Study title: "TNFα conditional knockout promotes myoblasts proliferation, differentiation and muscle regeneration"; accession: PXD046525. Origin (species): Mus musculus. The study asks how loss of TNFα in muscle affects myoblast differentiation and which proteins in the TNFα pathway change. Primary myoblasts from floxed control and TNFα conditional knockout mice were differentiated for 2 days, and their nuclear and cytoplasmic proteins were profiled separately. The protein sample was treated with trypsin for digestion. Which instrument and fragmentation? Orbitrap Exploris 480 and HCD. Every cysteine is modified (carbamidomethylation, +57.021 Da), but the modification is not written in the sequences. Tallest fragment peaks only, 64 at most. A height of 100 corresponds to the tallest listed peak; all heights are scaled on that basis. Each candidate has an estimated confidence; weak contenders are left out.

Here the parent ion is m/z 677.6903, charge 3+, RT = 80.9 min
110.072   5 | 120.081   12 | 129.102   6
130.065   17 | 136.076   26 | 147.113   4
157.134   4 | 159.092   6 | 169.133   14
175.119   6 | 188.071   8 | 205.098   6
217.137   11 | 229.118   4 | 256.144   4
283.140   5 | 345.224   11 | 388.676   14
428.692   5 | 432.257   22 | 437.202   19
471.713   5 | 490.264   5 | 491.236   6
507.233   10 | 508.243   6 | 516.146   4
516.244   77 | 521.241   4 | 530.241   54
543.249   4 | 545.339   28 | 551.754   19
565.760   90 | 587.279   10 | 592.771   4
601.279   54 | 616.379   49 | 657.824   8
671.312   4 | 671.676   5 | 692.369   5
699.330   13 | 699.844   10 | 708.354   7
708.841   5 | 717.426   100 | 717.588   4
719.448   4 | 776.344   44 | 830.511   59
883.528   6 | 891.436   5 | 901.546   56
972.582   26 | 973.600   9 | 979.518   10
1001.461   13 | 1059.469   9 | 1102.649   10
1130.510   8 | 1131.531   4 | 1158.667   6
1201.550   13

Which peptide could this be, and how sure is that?
1. PGQHAGGGGGPWAALTALSGLR | secure

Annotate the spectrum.
175.119 -> y1, 345.224 -> y3, 432.257 -> y4, 545.339 -> y5, 616.379 -> y6, 717.426 -> y7, 830.511 -> y8, 901.546 -> y9, 972.582 -> y10, 1158.667 -> y11, 283.140 -> b3, 491.236 -> b5, 776.344 -> b10, 388.676 -> b10^2+, 437.202 -> b11^2+, 1059.469 -> b12, 530.241 -> b12^2+, 1130.510 -> b13, 565.760 -> b13^2+, 1201.550 -> b14, 601.279 -> b14^2+, 657.824 -> b15^2+, 883.528 -> y9-18, 428.692 -> b11-17^2+, 521.241 -> b12-18^2+, 592.771 -> b14-17^2+, 110.072 -> immonium H, 159.092 -> immonium W

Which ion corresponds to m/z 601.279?
What appears at m/z 601.279 is b14^2+, namely the first 14 residues (PGQHAGGGGGPWAA), charge 2+.